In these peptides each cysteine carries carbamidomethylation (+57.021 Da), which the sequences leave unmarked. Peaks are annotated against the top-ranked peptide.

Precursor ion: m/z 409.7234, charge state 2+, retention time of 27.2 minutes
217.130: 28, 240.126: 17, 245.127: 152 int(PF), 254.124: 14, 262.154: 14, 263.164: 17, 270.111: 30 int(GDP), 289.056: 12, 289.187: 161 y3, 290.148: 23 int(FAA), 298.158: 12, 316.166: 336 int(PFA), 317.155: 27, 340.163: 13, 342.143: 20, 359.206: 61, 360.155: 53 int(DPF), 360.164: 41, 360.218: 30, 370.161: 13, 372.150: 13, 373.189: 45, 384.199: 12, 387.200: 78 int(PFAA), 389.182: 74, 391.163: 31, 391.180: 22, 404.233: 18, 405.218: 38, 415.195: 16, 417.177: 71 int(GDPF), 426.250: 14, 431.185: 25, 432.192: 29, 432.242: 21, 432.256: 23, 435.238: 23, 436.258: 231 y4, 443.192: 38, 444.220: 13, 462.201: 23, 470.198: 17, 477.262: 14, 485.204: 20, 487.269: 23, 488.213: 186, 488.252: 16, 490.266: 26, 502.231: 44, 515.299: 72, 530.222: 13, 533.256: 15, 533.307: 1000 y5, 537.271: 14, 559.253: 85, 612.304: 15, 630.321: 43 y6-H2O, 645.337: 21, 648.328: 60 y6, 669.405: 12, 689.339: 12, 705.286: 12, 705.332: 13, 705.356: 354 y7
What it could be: {"LGDPFAAK": "99%"}
Theoretical neutral mass: 817.4334 Da; Precursor error: -1.4 ppm; Matched intensity: 65%; Bonds covered: 5 of 7; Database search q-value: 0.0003; Source protein: Thiol:disulfide interchange protein tlpA (CCNA_03788, A0A0H3CED5); Protein positions: 113-120; Measured neutral mass: 817.432 Da

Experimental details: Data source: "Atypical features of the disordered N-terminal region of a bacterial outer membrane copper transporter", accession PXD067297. Sampled organism(s): Caulobacter vibrioides NA1000. Cleavage enzyme: trypsin. MS instrument: timsTOF Pro.